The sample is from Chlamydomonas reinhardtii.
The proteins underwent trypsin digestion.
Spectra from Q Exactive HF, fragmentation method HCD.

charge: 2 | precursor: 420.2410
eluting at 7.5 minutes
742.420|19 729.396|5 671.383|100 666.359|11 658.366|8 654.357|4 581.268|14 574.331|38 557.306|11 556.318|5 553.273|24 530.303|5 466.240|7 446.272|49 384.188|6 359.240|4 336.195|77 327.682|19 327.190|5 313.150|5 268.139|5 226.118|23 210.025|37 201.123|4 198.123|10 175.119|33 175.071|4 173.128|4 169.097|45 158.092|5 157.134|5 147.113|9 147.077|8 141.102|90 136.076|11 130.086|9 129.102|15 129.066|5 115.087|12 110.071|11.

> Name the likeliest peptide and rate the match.
PAPQSAIR
Match confidence: fairly confident, 90%
Competing matches: nothing close

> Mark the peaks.
a2 at 141.102, y1-NH3 at 158.092, b2 at 169.097, y1 at 175.119, internal-PQ-CO at 198.123, internal-PQ at 226.118, internal-PQS at 313.150, y6-H2O(2+) at 327.190, y6-NH3(2+) at 327.682, y6(2+) at 336.195, y3 at 359.240, internal-APQS at 384.188, y4 at 446.272, y5-H2O at 556.318, y5-NH3 at 557.306, y5 at 574.331, y6-NH3 at 654.357, y6 at 671.383, y7 at 742.420